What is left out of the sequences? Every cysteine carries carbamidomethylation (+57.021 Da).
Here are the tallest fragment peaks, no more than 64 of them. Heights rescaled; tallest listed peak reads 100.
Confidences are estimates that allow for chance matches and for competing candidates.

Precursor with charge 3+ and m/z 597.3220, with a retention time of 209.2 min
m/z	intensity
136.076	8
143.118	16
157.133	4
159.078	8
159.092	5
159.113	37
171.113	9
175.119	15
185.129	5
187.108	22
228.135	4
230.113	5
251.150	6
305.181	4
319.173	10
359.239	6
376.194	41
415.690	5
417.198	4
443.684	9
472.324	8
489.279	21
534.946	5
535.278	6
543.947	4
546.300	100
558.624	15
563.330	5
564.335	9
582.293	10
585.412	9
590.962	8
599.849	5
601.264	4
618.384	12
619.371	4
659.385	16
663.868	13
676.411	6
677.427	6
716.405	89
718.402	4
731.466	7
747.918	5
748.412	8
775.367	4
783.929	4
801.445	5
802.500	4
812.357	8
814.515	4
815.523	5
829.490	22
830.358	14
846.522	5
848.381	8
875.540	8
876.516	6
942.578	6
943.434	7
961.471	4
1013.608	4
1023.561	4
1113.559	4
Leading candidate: SVMTEAGTALLGIGIGSGR [99%]
Mods: none
Theoretical neutral mass: 1788.9404 Da
Explained intensity: 62%
Observed mass: 1788.944 Da
Order not shown by the fragments: S1-V2, M3-T8, S17-G18
Matched peaks: 143.118 LG-CO internal, 157.133 AL-CO internal, 159.078 GT internal, 159.113 a2+, 171.113 LG internal, 175.119 y1+, 185.129 AL internal, 187.108 b2+, 228.135 GIG internal, 230.113 AGT internal, 319.173 y3+, 376.194 y4+, 489.279 y5+, 546.300 y6+, 601.264 b6-H2O+, 659.385 y7+, 716.405 y8+, 829.490 y9+, 848.381 b9+, 942.578 y10+, 961.471 b10+, 1013.608 y11+, 1113.559 b12-H2O+

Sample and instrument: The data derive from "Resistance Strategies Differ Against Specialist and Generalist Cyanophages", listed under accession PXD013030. The peptides result from digestion with trypsin. Fragmentation by HCD; spectra measured on Q Exactive.